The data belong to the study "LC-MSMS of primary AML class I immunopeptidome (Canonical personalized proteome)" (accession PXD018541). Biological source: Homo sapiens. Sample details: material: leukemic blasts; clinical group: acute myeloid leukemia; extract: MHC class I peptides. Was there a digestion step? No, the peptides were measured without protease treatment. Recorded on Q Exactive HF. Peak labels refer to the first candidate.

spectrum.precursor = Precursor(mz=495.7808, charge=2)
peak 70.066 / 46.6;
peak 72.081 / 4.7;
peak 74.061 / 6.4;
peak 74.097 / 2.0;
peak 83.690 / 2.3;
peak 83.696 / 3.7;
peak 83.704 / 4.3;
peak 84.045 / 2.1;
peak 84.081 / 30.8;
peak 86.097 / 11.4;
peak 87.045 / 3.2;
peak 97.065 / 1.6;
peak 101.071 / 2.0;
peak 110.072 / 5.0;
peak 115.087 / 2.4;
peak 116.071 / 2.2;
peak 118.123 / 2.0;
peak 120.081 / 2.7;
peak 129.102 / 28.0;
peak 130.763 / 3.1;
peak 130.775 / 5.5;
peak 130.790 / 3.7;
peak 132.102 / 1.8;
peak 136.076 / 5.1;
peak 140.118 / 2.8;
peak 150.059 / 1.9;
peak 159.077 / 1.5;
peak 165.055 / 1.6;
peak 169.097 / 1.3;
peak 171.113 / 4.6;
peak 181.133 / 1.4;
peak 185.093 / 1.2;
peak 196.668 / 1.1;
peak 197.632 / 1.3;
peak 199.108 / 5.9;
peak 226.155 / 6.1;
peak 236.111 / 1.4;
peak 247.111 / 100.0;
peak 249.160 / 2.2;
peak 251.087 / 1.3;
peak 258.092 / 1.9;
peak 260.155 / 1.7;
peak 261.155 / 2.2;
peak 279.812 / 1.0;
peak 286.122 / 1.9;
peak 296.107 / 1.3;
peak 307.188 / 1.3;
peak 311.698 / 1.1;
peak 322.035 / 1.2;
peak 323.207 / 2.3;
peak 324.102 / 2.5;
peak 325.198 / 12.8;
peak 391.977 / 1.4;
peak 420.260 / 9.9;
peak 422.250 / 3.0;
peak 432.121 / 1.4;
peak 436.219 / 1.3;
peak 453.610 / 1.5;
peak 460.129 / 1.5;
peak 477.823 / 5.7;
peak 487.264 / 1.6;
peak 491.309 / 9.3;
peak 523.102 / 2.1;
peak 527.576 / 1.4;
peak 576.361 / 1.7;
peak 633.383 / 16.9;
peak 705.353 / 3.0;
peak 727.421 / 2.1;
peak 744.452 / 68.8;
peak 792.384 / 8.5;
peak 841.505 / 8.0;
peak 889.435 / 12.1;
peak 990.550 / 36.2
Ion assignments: 150.06 y1 +M | 247.11 y2 +P | 169.10 b2 +AP | 325.20 b3 +R | 422.25 b4 +P | 260.16 b5^2+ +P | 744.45 b7 +PK | 841.51 b8 +P | 307.19 b3-H2O | 727.42 b7-NH3 | 487.26 precursor-NH3^2+ | 990.55 precursor | 226.16 int. PK | 323.21 int. PPK | 420.26 int. PPPK | 70.07 imm. P | 84.08 imm. K-NH3
Leading candidate: APRPPPKPM - near certain
Modified residues: none | Chemical formula: C45H75N13O10S | Calculated monoisotopic mass: 989.5481 Da | Mass error: -1.0 ppm | Explained intensity: 61% | Backbone bonds with an ion: 6 of 8 | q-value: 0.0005 | Neutral mass: 989.547 Da | Order taken from the database: A1-P2, P6-K7